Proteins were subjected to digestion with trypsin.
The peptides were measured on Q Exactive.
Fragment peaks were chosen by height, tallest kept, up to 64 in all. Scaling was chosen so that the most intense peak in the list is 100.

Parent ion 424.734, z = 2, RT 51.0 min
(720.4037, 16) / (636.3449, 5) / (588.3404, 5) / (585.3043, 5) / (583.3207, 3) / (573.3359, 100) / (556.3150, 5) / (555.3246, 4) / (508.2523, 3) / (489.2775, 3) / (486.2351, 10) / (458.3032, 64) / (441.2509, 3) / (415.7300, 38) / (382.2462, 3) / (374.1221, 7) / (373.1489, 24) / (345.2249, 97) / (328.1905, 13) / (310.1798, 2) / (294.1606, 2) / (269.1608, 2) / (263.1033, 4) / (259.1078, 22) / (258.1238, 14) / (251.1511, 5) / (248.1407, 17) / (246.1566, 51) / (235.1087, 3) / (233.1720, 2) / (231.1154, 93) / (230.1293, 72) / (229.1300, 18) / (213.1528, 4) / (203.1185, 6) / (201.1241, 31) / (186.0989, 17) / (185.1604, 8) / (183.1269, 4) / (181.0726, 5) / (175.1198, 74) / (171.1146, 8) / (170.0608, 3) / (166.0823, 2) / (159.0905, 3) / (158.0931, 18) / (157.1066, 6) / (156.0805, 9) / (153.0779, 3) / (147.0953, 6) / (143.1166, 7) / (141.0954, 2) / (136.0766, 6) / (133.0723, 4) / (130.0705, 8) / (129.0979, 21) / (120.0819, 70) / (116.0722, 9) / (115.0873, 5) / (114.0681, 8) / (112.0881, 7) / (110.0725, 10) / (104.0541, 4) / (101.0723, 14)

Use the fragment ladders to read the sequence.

Precursor m/z = 424.734, charge = 2+, neutral mass = 847.453 Da.

y series | from C-terminus | start H2O + H+ (19.018):
y1 175.1198: +156.1020 = R
y2 246.1566: +71.0368 = A
y3 345.2249: +99.0683 = V
y5 573.3359: +228.1110 = a gap that could be D + L/I, or E + V, or M + P
y6 720.4037: +147.0678 = F
From the last y ion to the intact peptide (MH+): 128.06 = Q

Putting the steps together: QF[gap 228.1110]VAR. This is not a full sequence.

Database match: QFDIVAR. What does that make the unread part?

228.1110 = DI (calculated 228.111)
The whole peptide comes to 847.455 Da, against 847.453 measured.

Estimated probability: 0.99
Ions assigned: 101.07 (a1), 112.09 (imm(R-NH3)), 120.08 (imm(F)), 143.12 (internal VA-CO), 157.11 (y1-H2O), 158.09 (y1-NH3), 171.11 (internal VA), 175.12 (y1), 229.13 (y2-NH3), 235.11 (internal FD-CO), 246.16 (y2), 248.14 (a2), 258.12 (b2-H2O), 259.11 (b2-NH3), 263.10 (internal FD), 345.22 (y3), 373.15 (b3-H2O), 415.73 (precursor-H2O++), 486.24 (b4-H2O), 555.32 (y5-H2O), 556.32 (y5-NH3), 573.34 (y5), 585.30 (b5-H2O), 720.40 (y6)